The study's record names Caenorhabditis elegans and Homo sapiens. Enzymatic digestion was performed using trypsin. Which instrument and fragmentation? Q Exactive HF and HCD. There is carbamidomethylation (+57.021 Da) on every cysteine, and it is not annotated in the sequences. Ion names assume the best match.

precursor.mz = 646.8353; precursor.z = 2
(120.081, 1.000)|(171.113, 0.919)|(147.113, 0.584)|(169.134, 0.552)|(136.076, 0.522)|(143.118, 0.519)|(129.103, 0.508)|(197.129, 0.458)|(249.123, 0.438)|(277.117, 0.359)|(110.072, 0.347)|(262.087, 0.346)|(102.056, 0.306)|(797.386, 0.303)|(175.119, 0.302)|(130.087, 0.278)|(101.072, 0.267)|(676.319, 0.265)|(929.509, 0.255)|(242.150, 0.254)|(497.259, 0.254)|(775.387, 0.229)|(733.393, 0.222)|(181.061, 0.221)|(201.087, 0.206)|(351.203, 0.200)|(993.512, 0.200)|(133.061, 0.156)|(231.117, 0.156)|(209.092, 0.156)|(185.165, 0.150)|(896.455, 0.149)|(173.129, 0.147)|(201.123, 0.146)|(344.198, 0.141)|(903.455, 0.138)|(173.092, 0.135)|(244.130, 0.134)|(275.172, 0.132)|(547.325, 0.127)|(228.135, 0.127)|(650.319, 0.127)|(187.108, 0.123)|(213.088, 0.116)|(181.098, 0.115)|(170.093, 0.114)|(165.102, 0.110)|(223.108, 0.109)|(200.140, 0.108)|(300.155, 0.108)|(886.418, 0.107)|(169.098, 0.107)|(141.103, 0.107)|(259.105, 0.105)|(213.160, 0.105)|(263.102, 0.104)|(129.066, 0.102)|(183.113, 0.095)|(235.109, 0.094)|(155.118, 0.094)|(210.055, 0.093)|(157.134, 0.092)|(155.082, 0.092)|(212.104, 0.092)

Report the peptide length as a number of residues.
Residues: 12.

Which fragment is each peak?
{"y1": 147.113, "y3": 275.172, "y6": 650.319, "y7": 797.386, "y8": 896.455, "y9": 993.512, "y9++": 497.259, "b2": 171.113, "b3": 300.155, "y1-H2O": 129.103, "y1-NH3": 130.087, "y2-H2O": 200.140, "y2-NH3": 201.123, "y7-CH4SO": 733.393, "y9-CH4SO": 929.509, "a2": 143.118, "internal VGA": 228.135, "internal PVF": 344.198, "E immonium": 102.056, "F immonium": 120.081}

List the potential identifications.
1. VAEPVFEM[+15.9949]VGAK: 99%

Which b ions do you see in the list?
b2 and b3.

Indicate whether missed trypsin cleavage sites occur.
No missed sites.

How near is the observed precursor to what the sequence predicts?
The mass error is +6.0 ppm, as the calculated m/z is 646.8314.